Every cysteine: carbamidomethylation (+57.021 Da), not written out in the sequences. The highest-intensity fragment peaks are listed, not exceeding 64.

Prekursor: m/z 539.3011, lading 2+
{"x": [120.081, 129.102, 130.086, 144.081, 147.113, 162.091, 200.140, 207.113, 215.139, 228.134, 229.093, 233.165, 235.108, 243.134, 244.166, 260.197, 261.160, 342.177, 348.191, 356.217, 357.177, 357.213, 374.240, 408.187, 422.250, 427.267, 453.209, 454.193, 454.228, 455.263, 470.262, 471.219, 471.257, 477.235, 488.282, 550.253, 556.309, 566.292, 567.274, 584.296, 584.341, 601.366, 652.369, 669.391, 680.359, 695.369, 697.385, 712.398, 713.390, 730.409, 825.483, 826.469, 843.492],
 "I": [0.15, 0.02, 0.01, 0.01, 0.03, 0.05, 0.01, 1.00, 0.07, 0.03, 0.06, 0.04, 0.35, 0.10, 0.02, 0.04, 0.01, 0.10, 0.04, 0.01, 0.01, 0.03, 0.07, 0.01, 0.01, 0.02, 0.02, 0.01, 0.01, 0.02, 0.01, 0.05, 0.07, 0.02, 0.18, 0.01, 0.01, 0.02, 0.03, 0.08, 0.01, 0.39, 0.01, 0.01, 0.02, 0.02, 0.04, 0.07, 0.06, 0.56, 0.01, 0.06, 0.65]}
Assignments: [(147.113, "y_1 +K"), (260.197, "y_2 +L"), (374.240, "y_3 +N"), (488.282, "y_4 +N"), (601.366, "y_5 +I"), (730.409, "y_6 +E"), (843.492, "y_7 +L"), (422.250, "y_7++"), (235.108, "b_2 +SF"), (348.191, "b_3 +L"), (477.235, "b_4 +E"), (129.102, "y_1-H2O"), (130.086, "y_1-NH3"), (357.213, "y_3-NH3"), (471.257, "y_4-NH3"), (584.341, "y_5-NH3"), (712.398, "y_6-H2O"), (825.483, "y_7-H2O"), (826.469, "y_7-NH3"), (207.113, "a_2"), (200.140, "internal IN-CO"), (215.139, "internal LE-CO"), (228.134, "internal IN"), (229.093, "internal NN"), (233.165, "internal FL-CO"), (243.134, "internal LE"), (261.160, "internal FL"), (342.177, "internal INN"), (356.217, "internal LEI"), (357.177, "internal EIN"), (455.263, "internal INNL"), (470.262, "internal LEIN"), (471.219, "internal EINN"), (120.081, "Imm-F")]
Sequence: SFLEINNLK (secure)
Modified residues: none
Mass error: +1.0 ppm
Matched intensity: 90%
Backbone bonds with an ion: 7 of 8
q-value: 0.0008
Termini: one end was not made by the enzyme
Order not shown by the fragments: S1-F2

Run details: The peptides come from proteins digested with trypsin. Instrument = Orbitrap Exploris 480.